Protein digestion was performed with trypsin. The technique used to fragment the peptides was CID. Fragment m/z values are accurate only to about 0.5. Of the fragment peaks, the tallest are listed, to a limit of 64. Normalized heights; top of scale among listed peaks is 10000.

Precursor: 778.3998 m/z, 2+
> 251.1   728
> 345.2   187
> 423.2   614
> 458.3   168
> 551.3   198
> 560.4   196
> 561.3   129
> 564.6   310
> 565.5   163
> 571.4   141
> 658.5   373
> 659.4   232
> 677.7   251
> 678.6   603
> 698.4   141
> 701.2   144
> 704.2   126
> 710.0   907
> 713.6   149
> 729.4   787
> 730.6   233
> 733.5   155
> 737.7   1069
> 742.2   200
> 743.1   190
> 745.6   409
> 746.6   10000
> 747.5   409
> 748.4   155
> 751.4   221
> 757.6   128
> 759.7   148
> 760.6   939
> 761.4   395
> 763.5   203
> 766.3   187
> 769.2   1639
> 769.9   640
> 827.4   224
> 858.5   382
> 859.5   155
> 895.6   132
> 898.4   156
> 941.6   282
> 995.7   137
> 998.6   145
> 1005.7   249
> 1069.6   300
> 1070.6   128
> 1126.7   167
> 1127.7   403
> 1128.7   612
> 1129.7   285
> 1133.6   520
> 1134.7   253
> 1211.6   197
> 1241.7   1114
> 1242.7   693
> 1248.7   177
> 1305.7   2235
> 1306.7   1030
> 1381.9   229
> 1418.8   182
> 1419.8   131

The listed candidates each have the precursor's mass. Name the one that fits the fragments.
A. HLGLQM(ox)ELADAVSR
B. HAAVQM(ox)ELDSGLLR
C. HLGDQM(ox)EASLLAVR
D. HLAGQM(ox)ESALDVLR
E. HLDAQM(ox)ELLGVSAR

Answer: C (HLGDQM(ox)EASLLAVR).

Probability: 0.99
Explained peaks:
  251.1 b2
  423.2 b4
  658.5 y6
  710.0 y13^2
  729.4 y7
  730.6 y7 isotope
  769.2 precursor-H2O^2
  827.4 b7
  858.5 y8
  859.5 y8 isotope
  1005.7 y9
  1133.6 y10
  1134.7 y10 isotope
  1305.7 y12
  1306.7 y12 isotope
  1381.9 b13